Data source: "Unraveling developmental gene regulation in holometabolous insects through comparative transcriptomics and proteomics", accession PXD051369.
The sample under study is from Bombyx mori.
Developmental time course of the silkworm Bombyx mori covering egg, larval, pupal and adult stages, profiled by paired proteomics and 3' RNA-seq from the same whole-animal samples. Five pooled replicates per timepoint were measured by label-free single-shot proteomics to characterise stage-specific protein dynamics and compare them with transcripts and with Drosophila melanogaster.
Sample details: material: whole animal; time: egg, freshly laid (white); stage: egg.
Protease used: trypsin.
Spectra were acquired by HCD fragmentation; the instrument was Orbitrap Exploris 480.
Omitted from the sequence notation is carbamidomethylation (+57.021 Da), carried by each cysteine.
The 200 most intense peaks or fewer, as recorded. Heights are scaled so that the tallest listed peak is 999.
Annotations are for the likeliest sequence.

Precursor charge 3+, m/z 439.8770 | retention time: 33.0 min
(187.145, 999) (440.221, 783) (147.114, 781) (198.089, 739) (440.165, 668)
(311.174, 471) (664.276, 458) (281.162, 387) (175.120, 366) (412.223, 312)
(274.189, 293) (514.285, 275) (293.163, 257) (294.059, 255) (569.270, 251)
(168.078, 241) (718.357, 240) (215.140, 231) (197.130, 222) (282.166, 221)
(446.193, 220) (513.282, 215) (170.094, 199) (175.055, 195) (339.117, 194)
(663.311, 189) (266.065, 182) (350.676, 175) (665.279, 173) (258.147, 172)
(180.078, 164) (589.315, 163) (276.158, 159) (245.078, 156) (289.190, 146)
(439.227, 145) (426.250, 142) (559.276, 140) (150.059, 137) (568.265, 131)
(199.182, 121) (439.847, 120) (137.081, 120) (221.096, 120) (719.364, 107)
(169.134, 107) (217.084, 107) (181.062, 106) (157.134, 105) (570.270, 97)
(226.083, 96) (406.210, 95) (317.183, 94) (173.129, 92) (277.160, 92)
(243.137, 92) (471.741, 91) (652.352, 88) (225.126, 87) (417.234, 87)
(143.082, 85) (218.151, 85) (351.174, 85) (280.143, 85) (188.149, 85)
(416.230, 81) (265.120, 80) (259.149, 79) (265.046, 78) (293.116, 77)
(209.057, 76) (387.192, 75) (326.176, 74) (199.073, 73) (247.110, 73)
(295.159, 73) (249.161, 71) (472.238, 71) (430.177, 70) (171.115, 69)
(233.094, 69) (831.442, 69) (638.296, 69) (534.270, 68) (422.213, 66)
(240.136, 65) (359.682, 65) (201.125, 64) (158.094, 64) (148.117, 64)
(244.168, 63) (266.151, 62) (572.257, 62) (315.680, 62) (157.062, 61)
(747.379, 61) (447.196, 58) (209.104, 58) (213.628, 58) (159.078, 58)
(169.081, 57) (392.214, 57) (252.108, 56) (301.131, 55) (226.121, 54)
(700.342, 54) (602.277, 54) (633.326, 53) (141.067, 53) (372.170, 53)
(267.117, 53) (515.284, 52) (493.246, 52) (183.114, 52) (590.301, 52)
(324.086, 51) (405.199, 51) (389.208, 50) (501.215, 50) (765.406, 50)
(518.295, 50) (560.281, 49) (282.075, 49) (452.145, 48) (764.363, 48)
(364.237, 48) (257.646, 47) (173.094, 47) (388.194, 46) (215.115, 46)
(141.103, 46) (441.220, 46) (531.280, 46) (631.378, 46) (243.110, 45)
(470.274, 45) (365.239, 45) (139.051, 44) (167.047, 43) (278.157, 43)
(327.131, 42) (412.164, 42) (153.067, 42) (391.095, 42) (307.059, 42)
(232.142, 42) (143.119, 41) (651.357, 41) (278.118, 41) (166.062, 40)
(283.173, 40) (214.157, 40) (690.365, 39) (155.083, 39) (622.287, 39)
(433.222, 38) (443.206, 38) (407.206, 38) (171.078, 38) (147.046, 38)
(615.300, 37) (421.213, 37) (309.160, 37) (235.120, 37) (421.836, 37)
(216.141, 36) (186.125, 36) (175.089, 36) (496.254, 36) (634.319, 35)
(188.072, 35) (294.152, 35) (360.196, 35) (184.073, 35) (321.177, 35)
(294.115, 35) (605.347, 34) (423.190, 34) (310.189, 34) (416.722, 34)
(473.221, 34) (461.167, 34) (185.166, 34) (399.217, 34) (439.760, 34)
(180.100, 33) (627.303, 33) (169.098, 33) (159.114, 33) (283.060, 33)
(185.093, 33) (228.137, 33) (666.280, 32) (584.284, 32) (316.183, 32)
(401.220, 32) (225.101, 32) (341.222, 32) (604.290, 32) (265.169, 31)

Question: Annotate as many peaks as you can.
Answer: y1+ = 147.11 | y1+ isotope = 148.12 | y2-NH3+ = 201.13 | y4++ = 213.63 | a2+ = 215.12 | y2+ = 218.15 | b2-H2O+ = 225.10 | b2-NH3+ = 226.08 | b2+ = 243.11 | y3+ = 289.19 | y5++ = 295.16 | y6-H2O++ = 350.68 | y6++ = 359.68 | y4+ = 426.25 | y8-H2O++ = 471.74 | y5+ = 589.32 | y6-H2O+ = 700.34 | y6+ = 718.36 | y6+ isotope = 719.36 | y7+ = 831.44

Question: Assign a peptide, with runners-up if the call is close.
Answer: NQDEIEYHAAK (0.99)

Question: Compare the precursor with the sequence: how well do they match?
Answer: The calculated m/z equals 439.8738; accordingly, the error equals +7.2 ppm.